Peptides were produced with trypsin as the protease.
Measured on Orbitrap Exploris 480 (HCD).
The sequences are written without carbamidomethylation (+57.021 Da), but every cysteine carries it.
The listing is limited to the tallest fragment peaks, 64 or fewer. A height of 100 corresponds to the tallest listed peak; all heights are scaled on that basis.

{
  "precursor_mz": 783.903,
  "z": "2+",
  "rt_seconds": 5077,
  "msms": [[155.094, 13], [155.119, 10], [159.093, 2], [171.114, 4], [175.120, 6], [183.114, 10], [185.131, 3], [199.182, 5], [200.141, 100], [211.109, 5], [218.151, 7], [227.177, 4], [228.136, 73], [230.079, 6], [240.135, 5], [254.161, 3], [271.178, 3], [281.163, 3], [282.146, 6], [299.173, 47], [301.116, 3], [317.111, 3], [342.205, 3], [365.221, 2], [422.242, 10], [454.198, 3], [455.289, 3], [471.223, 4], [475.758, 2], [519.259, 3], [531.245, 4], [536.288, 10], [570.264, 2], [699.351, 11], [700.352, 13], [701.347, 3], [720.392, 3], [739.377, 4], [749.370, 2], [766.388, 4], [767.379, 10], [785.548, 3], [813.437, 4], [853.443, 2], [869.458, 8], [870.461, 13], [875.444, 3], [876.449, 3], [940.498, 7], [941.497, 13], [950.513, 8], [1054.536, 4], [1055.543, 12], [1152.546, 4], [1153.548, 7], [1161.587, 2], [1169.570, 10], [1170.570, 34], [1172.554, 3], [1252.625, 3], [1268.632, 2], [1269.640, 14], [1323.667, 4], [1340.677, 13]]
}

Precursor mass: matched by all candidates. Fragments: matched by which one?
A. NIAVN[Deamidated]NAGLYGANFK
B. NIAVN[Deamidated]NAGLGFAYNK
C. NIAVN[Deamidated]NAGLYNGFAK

Answer: C
Matched b and y fragment ions: 9 for A, 8 for B and 12 for C.

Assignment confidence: fairly high
What each peak is: 218.151 [y2] | 365.221 [y3] | 422.242 [y4] | 536.288 [y5] | 699.351 [y6] | 869.458 [y8] | 940.498 [y9] | 1054.536 [y10] | 1169.570 [y11] | 1268.632 [y12] | 228.136 [b2] | 299.173 [b3] | 519.259 [y5-NH3] | 1152.546 [y11-NH3] | 211.109 [b2-NH3] | 281.163 [b3-H2O] | 282.146 [b3-NH3] | 200.141 [a2] | 271.178 [a3] | 171.114 [internal-AV] | 185.131 [internal-IA] | 230.079 [internal-N[Deamidated]N] | 301.116 [internal-N[Deamidated]NA]